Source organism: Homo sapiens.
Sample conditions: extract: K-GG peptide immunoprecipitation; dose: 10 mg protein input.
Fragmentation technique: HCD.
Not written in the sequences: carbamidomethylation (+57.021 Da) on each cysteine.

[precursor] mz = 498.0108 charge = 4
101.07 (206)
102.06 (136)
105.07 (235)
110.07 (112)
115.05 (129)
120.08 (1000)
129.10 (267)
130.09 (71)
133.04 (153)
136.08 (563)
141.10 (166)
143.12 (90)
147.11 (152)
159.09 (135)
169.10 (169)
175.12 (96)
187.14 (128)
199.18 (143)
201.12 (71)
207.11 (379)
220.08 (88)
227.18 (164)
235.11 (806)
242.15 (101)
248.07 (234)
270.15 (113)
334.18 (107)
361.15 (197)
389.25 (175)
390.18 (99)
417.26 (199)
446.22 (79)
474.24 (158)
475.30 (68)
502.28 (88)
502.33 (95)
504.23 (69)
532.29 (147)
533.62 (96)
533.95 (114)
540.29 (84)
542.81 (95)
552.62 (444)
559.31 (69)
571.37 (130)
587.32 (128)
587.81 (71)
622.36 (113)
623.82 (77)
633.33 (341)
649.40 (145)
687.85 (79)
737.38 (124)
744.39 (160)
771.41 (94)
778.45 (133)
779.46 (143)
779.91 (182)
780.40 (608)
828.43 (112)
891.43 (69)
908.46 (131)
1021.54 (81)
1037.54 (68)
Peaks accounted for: 389.25: y3; 502.33: y4; 649.40: y5; 778.45: y6; 1037.54: y8; 587.81: y9++; 687.85: y11++; 779.91: y13++; 828.43: y14++; 552.62: y14+++; 235.11: b2; 334.18: b3; 744.39: b7; 115.05: y1-H2O; 207.11: a2; 141.10: int PA-CO; 169.10: int PA; 102.06: immonium E; 110.07: immonium H; 120.08: immonium F; 133.04: immonium C(cam); 136.08: immonium Y
First choice: YAVPALEAHCVEFLKKN
P(correct): 0.99
Mods: only the fixed ones
Formula: C91H141N23O25S
Theoretical neutral mass: 1988.0190 Da
Explained intensity: 48%
Cleavages seen: 11 of 16
Protein: BTB/POZ domain-containing protein 2 (BTBD2, Q9BX70)
Location: 200-216
Taxon: Homo sapiens
Observed mass: 1988.014 Da
Order not shown by the fragments: Y1-A2, A5-L6, C10-V11, K15-N17